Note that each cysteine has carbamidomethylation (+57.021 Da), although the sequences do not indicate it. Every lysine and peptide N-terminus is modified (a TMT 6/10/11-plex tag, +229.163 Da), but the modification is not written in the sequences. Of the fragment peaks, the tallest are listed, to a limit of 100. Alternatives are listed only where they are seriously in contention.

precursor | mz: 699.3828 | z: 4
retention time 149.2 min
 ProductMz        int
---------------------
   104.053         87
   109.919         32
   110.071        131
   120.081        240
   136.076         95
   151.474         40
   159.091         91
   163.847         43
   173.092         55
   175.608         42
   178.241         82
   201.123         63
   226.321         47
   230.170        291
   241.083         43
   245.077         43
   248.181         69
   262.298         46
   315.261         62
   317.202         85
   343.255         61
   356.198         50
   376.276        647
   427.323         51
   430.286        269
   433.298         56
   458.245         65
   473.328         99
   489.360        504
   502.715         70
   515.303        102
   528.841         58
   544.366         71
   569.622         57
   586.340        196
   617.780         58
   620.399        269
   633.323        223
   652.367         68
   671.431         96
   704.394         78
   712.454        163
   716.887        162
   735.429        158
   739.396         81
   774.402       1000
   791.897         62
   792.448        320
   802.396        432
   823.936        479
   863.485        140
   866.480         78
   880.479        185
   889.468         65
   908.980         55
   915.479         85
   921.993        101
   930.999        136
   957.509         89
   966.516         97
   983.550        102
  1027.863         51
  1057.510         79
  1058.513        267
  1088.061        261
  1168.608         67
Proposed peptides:
#1 SLPCDICKDVITAAGDMLK [very high]
Modified residues: only the fixed ones; Error: -0.9 ppm; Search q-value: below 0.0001; Protein's organism: Felis catus; Stretches of unproven order: P3-D5, C7-K8
Explained peaks:
mz,ion
774.402,b(9)^2+
376.276,y(1)
489.360,y(2)
823.936,b(10)^2+
802.396,b(5)
792.448,y(5)
230.170,tag ion
430.286,b(2)
620.399,y(3)
1088.061,b(16)^2+
633.323,internal CKD
880.479,b(11)^2+
716.887,b(8)^2+
735.429,y(4)
863.485,y(6)
930.999,b(12)^2+
921.993,b(12)-H2O^2+
966.516,b(13)^2+
957.509,b(13)-H2O^2+
104.053,imm. M
915.479,b(6)
317.202,b(1)
173.092,internal TA

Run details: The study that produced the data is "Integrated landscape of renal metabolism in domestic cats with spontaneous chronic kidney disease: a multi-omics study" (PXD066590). Sample from Felis catus. Sample conditions: material: kidney medulla. Proteolytic enzyme: trypsin. The data come from Orbitrap Fusion Lumos.